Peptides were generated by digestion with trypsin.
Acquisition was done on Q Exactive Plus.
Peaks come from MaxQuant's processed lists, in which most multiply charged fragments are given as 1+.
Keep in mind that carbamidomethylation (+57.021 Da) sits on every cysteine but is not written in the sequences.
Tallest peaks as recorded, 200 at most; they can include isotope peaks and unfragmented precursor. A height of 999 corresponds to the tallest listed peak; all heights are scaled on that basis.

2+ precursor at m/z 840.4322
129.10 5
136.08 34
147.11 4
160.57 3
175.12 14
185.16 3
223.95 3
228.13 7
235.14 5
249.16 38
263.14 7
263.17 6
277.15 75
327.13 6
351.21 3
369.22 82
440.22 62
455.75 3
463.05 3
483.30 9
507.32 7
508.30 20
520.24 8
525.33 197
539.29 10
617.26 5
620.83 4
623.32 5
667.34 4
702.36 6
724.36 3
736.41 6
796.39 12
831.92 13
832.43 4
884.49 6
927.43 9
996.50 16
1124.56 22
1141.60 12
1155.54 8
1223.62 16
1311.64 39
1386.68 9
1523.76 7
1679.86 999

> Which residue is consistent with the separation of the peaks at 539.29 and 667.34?
Measured gap 128.05 versus residue mass 128.06: a match to glutamine (Q).

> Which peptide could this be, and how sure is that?
#1 IYYVQEMIDRPPR: very strong, 99%

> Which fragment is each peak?
- y1, 175.12
- y3, 369.22
- y4, 525.33
- y10²⁺, 620.83
- y11²⁺, 702.36
- b2, 277.15
- b3, 440.22
- b4, 539.29
- b5, 667.34
- b6, 796.39
- b7, 927.43
- b9, 1155.54
- b10, 1311.64
- y3-H2O, 351.21
- y4-H2O, 507.32
- y4-NH3, 508.30
- y5-NH3, 623.32
- y6-NH3, 736.41
- y8-NH3, 996.50
- y9-NH3, 1124.56
- y10-NH3, 1223.62
- y11-NH3, 1386.68
- a2, 249.16
- precursor-NH3²⁺, 831.92
- precursor, 1679.86
- int. YVQE, 520.24
- imm Y, 136.08
- precursor-NH3²⁺ 13C, 832.43